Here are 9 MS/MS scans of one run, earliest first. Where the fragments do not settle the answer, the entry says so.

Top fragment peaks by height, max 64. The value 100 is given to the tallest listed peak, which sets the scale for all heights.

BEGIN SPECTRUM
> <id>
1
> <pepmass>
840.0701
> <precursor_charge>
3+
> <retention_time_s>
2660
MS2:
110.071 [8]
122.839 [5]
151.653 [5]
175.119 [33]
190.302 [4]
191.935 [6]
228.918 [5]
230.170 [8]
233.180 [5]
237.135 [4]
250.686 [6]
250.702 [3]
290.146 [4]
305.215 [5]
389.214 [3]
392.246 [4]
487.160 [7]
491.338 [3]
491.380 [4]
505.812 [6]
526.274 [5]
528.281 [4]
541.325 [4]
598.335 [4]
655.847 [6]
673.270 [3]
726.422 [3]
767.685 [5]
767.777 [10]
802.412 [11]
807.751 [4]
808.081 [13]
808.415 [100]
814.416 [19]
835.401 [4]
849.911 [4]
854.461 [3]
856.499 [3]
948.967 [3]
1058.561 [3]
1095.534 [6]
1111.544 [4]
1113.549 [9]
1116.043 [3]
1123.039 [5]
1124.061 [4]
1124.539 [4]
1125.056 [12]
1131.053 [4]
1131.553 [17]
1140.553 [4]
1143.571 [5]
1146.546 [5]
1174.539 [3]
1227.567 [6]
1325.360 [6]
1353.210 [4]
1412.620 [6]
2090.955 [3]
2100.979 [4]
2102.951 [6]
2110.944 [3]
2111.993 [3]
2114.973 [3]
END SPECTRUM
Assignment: (tmtpro)-SAK(tmtpro)DS(ph)DDEEEVVHVDR (90%)
Ion assignments:
- y1, 175.119
- y2, 290.146
- y3, 389.214
- y4, 526.274
- y9, 1111.544
- b1, 392.246
- b4(2+), 505.812
- b13-H2O, 2111.993
- immonium H, 110.071
- tag ion, 305.215

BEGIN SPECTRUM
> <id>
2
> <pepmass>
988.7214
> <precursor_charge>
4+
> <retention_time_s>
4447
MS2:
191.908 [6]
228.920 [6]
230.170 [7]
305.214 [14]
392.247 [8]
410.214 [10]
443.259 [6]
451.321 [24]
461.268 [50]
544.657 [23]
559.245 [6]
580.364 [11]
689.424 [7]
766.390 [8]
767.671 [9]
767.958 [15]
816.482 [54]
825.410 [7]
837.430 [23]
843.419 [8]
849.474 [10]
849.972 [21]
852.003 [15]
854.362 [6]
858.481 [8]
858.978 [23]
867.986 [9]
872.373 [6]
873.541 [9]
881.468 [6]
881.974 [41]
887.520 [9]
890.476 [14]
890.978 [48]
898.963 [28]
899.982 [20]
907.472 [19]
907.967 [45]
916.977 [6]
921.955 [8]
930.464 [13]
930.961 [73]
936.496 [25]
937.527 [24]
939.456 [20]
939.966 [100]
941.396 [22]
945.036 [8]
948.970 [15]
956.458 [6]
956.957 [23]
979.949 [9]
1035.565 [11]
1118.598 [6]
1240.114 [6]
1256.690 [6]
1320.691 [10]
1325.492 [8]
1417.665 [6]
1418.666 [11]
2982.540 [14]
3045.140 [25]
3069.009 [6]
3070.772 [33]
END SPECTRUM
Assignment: (tmtpro)-GSETSAVVT(ph)EEDDDDEDAAPPVIAPRPDHTK(tmtpro) (90%)
Ion assignments:
- y1, 451.321
- y3, 689.424
- y11(2+), 767.958
- y12(2+), 816.482
- y12(3+), 544.657
- y13(2+), 852.003
- y14(2+), 887.520
- y15(2+), 945.036
- b5, 766.390
- b6, 837.430
- b7, 936.496
- b8, 1035.565
- b9-H3PO4, 1118.598
- tag ion, 305.214

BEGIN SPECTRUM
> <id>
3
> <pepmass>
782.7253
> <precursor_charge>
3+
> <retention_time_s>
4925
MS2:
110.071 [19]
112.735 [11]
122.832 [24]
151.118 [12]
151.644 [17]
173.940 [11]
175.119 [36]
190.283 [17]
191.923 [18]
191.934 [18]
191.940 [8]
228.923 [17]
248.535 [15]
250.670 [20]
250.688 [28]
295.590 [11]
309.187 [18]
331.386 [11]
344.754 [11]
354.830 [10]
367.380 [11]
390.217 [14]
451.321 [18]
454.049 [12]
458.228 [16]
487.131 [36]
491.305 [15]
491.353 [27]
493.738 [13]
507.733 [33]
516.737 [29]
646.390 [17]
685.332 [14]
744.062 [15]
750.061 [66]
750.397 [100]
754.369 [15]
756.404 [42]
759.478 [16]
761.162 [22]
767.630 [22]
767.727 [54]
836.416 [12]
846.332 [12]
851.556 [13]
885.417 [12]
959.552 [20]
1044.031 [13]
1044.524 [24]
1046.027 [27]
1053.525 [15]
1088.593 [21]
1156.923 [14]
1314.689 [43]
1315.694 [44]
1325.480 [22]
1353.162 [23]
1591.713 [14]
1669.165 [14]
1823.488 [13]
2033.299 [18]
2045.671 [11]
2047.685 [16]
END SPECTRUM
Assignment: (tmtpro)-SRS(ph)TSEPEEAELSLSLAR (65%); (tmtpro)-S(ph)RSTSEPEEAELSLSLAR (15%)
The peaks do not settle the modification site.
Ion assignments (best match):
- y1, 175.119
- y6, 646.390
- y7, 759.478
- y9, 959.552
- y10, 1088.593
- y12, 1314.689
- b6(2+), 516.737
- b3-H3PO4(2+), 309.187
- b5-H2O, 885.417
- b6-H2O(2+), 507.733
- prec-H3PO4(3+), 750.061
- prec-H3PO4(3+) M+1, 750.397
- y12 M+1, 1315.694

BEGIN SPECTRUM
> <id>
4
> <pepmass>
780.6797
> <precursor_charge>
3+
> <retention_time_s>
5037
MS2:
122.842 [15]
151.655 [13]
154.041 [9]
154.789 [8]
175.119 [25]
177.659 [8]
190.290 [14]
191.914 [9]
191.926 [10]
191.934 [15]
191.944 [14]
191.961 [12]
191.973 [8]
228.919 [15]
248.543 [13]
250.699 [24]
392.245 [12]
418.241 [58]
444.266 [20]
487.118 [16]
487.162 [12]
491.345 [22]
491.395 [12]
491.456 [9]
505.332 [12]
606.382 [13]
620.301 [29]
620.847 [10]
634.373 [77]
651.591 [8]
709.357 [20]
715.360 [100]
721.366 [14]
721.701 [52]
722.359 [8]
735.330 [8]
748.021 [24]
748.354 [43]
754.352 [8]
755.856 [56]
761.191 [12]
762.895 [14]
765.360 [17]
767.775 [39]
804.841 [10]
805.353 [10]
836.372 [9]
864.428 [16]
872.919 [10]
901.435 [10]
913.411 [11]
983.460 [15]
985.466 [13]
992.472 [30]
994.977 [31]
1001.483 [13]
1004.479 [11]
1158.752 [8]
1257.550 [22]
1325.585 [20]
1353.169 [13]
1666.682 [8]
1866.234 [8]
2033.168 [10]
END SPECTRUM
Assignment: (tmtpro)-SLEPRPWS(ph)S(ph)TDSDGSVR (95%)
Ion assignments:
- y1, 175.119
- y4, 418.241
- y6, 620.301
- y7, 735.330
- y8, 836.372
- b1, 392.245
- b2, 505.332
- b3, 634.373
- b5(2+), 444.266
- y14-H3PO4(2+), 804.841
- a3, 606.382
- prec-H3PO4(3+), 748.021
- prec-H3PO4(3+) M+1, 748.354

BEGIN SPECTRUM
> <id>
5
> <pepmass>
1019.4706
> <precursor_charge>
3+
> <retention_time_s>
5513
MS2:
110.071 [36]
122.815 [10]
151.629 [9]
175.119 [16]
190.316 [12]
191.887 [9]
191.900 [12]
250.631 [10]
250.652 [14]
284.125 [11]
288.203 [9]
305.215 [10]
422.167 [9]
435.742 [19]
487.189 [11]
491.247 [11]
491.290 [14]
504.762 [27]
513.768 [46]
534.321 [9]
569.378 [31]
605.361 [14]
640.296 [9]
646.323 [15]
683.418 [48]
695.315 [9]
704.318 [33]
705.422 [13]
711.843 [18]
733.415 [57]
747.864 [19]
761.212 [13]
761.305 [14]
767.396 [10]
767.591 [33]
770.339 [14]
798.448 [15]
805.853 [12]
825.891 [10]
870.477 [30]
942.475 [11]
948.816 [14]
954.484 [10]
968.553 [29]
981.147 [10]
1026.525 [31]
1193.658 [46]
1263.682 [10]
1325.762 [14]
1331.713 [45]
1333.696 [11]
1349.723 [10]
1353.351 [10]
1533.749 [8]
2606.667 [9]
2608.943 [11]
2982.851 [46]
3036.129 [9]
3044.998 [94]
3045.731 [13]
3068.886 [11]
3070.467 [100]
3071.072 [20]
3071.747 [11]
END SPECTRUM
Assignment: (tmtpro)-TQAQHSS(ph)PGEMASS(ph)PQGLDNPALLR (55%); (tmtpro)-TQAQHS(ph)SPGEMASS(ph)PQGLDNPALLR (25%); (tmtpro)-TQAQHSS(ph)PGEMAS(ph)SPQGLDNPALLR (15%); (tmtpro)-TQAQHS(ph)SPGEMAS(ph)SPQGLDNPALLR (5%)
The peaks do not settle the modification site.
Ion assignments (best match):
- y1, 175.119
- y2, 288.203
- y5, 569.378
- y6, 683.418
- y7, 798.448
- y9, 968.553
- y11, 1193.658
- b2, 534.321
- b3, 605.361
- b4, 733.415
- b5, 870.477
- b5(2+), 435.742
- b10(2+), 704.318
- y13-H3PO4, 1349.723
- b7-H3PO4, 1026.525
- b7-H3PO4(2+), 513.768
- b10-H2O(2+), 695.315
- a4, 705.422
- int(PGE), 284.125
- immonium H, 110.071
- tag ion, 305.215

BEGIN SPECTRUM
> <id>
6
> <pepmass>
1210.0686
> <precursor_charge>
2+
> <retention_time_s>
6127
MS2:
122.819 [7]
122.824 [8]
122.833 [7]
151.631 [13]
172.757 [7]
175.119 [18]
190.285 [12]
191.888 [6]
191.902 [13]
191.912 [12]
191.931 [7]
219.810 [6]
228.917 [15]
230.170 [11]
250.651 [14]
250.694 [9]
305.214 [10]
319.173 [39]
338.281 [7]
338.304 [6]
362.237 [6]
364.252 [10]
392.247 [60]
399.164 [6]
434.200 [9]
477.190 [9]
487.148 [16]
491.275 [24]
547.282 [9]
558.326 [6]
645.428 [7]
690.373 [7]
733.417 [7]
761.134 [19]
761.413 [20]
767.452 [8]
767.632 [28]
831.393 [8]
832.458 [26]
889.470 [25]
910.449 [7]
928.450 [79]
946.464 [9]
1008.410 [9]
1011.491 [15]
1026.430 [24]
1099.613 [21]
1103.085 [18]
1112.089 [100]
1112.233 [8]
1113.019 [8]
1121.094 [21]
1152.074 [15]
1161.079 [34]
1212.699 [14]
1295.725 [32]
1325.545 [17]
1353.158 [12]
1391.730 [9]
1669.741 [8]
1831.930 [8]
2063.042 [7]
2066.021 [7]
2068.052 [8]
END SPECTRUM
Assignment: (tmtpro)-SPSGGAAGPLLT(ph)PSQS(ph)LDGSR (80%); (tmtpro)-SPSGGAAGPLLT(ph)PS(ph)QSLDGSR (20%)
The peaks do not settle the modification site.
Ion assignments (best match):
- y1, 175.119
- y3, 319.173
- y4, 434.200
- y5, 547.282
- y9, 1026.430
- b1, 392.247
- b5, 690.373
- b6, 761.413
- b7, 832.458
- b8, 889.470
- b10, 1099.613
- b11, 1212.699
- y8-H3PO4, 831.393
- y9-H3PO4, 928.450
- y9-H2O, 1008.410
- b3-H2O, 558.326
- b12-H3PO4, 1295.725
- a1, 364.252
- a6, 733.417
- prec-H3PO4(2+), 1161.079
- tag ion, 305.214

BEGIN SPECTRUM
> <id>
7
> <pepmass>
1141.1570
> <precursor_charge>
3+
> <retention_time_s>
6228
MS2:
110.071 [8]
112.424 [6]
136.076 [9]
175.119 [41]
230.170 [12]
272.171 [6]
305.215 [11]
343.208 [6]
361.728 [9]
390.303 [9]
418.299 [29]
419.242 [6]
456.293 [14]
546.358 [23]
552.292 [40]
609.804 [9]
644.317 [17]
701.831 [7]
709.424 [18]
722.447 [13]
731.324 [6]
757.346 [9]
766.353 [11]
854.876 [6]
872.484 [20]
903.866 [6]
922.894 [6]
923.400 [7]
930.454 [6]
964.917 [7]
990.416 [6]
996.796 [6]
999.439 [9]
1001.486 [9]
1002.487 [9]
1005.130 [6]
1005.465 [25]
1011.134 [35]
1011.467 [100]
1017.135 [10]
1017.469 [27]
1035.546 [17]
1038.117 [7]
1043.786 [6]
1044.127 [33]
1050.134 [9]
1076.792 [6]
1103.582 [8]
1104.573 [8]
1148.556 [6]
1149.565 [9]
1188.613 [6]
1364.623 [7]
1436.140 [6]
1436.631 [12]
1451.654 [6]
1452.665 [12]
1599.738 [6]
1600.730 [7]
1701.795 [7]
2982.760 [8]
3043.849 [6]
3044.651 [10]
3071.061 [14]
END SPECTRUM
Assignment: (tmtpro)-T(ph)DSTHSSNESEYTFSSEFAETEDIAPR (20%); (tmtpro)-TDSTHS(ph)SNESEYTFSSEFAETEDIAPR (20%); (tmtpro)-TDS(ph)THSSNESEYTFSSEFAETEDIAPR (15%); (tmtpro)-TDST(ph)HSSNESEYTFSSEFAETEDIAPR (15%)
The peaks do not settle the modification site.
Ion assignments (best match):
- y1, 175.119
- y2, 272.171
- y3, 343.208
- y4, 456.293
- y8, 930.454
- y9, 1001.486
- y10, 1148.556
- y12, 1364.623
- y13, 1451.654
- y16-NH3(2+), 923.400
- b7-H3PO4, 1002.487
- b11-H3PO4(2+), 731.324
- b13-NH3(2+), 903.866
- immonium H, 110.071
- immonium Y, 136.076
- tag ion, 305.215

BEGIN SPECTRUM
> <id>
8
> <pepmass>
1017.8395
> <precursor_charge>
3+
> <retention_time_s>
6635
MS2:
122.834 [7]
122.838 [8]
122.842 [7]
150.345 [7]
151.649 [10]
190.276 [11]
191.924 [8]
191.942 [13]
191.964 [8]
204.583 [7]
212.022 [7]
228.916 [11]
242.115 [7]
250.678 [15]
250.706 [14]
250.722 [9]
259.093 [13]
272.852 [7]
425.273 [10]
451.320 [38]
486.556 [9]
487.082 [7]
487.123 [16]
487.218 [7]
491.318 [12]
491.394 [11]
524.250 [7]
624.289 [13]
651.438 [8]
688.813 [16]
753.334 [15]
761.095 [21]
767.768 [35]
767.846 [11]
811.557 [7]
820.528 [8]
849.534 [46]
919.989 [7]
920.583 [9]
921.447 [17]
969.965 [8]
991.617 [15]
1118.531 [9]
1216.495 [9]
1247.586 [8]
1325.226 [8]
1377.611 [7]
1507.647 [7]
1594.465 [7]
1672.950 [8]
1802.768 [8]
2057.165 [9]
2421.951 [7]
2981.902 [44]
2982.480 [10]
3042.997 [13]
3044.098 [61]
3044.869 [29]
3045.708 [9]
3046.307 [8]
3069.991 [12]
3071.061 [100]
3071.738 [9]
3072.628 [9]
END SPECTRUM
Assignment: (tmtpro)-GDSEEVS(ph)GAEEEVATSVAAPTTVK(tmtpro) (90%)
Ion assignments:
- y1, 451.320
- y3, 651.438
- y5, 849.534
- y5(2+), 425.273
- y6, 920.583
- y7, 991.617
- b6, 921.447
- b9, 1216.495
- b9-H3PO4, 1118.531
- b10-H3PO4, 1247.586

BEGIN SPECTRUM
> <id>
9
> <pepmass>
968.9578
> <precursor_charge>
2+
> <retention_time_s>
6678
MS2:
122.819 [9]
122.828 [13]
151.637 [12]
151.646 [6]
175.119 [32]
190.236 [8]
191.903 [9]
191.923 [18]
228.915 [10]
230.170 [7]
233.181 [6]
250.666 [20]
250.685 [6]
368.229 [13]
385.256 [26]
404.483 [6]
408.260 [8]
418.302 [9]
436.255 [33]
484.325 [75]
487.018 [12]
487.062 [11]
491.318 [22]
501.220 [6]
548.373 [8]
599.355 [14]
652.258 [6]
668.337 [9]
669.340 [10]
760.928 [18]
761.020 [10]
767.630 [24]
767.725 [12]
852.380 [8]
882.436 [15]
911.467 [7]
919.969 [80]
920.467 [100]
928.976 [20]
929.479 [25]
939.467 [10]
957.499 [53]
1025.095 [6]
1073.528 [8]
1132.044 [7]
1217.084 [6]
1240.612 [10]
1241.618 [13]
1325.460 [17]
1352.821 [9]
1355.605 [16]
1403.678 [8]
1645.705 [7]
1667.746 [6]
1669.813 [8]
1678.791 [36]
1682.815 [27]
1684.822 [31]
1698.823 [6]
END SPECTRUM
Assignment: (tmtpro)-MYS(ph)VDGVSDDVPIR (99%)
Ion assignments:
- y1, 175.119
- y3, 385.256
- y4, 484.325
- y5, 599.355
- y9, 957.499
- b1, 436.255
- y3-NH3, 368.229
- y12-H3PO4, 1240.612
- y13-H3PO4, 1403.678
- b3-H3PO4, 668.337
- b5-H3PO4, 882.436
- b10-H3PO4, 1355.605
- a1, 408.260
- prec-H3PO4(2+), 919.969
- prec-H3PO4(2+) M+1, 920.467
- y12-H3PO4 M+1, 1241.618

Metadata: Organism of origin: Mus musculus. Whole brains snap-frozen, trypsin-digested, fractionated by solid-phase extraction; phosphopeptides enriched by site-specific antibody immunoaffinity (protein A beads); LC-MS/MS on Orbitrap Fusion. Sample conditions: material: whole brain; time: postnatal day 21; extract: phosphopeptide immunoaffinity enrichment. The protease here was trypsin. The fragmentation method was HCD, and the measurements were made on Orbitrap Fusion.